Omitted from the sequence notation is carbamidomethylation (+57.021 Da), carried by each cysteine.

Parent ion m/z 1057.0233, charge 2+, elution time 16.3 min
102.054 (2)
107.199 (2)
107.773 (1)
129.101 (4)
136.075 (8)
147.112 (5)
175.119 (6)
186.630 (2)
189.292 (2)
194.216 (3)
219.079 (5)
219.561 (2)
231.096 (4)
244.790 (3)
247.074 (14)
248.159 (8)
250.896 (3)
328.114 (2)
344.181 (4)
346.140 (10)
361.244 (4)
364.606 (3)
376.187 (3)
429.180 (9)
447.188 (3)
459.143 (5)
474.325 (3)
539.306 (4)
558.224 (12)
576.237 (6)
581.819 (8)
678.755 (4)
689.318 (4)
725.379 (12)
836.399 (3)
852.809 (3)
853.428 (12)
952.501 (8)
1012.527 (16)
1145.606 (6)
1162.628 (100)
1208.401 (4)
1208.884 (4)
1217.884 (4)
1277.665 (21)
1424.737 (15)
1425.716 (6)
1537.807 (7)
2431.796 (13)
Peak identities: 175.119 [y_1+ +R]; 539.306 [y_4+ +VQH]; 725.379 [y_6+ +GE]; 853.428 [y_7+ +Q]; 952.501 [y_8+ +V]; 1162.628 [y_10+ +PL]; 581.819 [y_10++]; 1277.665 [y_11+ +D]; 1424.737 [y_12+ +F]; 1537.807 [y_13+ +L]; 247.074 [b_2+ +DM]; 346.140 [b_3+ +V]; 447.188 [b_4+ +T]; 576.237 [b_5+ +E]; 689.318 [b_6+ +L]; 836.399 [b_7+ +F]; 1145.606 [y_10-NH3+]; 429.180 [b_4-H2O+]; 558.224 [b_5-H2O+]; 219.079 [a_2+]; 231.096 [internal-TE]; 344.181 [internal-TEL]; 376.187 [internal-LFD]; 102.054 [immonium E]
Possible peptides:
1. DMVTELFDPLVQGEVQHR, high
PTMs: none
Molecular formula: C92H145N25O30S
Mass error: +0.5 ppm
Explained intensity: 71%
Bonds covered: 12 of 17
Stretches of unproven order: D1-M2, P9-L10, G13-E14, V15-H17

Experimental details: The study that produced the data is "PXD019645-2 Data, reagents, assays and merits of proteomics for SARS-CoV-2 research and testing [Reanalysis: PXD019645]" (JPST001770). enzyme=trypsin. Run on Orbitrap Fusion Lumos.